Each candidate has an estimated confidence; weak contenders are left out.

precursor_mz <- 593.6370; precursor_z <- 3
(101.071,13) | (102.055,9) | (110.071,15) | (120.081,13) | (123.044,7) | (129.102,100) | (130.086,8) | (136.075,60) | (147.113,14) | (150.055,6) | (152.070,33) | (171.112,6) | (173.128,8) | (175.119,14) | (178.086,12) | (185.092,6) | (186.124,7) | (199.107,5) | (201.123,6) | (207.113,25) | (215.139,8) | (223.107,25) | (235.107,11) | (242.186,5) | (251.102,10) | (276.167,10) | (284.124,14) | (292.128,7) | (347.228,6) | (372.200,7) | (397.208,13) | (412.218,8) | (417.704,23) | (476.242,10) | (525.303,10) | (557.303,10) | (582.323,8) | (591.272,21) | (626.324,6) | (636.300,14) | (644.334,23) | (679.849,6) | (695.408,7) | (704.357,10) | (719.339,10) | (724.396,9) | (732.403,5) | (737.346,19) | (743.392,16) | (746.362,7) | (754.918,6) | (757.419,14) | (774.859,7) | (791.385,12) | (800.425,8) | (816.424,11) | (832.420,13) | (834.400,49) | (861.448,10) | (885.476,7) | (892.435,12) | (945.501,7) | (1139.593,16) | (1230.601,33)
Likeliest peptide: unidentified
Measured neutral mass: 1777.889 Da

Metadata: Species: Homo sapiens. Sample conditions: material: right atrium biopsy; clinical group: mitral valve regurgitation; fraction: 4. Digestion protease: trypsin. Instrument: Q Exactive, HCD.